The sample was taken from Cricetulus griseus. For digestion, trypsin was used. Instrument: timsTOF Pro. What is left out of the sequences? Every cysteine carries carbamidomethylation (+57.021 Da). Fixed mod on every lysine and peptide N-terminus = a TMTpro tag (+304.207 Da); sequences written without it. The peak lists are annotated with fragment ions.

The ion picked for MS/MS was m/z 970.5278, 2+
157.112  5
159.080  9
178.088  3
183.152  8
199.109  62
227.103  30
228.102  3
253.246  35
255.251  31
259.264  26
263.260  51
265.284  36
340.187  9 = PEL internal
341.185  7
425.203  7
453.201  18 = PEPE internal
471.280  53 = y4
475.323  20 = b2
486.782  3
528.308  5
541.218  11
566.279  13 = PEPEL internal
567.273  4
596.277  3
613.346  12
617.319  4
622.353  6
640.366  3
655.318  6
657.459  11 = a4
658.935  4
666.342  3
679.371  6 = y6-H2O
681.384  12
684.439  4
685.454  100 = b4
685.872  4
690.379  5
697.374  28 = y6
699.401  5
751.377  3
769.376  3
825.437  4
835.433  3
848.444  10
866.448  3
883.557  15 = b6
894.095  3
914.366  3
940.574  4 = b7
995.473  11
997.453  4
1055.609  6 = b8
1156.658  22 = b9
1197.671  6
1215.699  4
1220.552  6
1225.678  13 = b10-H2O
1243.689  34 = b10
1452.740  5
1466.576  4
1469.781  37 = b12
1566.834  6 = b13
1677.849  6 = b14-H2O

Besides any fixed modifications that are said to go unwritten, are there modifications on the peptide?
No, there is none to report.

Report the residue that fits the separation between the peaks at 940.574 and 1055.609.
Here the gap is 115.035, a match for aspartate (D) with its residue mass of 115.027.

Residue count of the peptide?
Residue count: 16.

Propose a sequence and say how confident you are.
GIPLPTGDTSPEPELL (99%)

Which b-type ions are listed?
b2, b4, b6, b7, b8, b9, b10, b12 and b13.

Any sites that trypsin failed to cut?
It has none.

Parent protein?
Eukaryotic translation initiation factor 3 subunit G (Eif3g, G3H6E1), residues 33 to 48.

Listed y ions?
y4 and y6.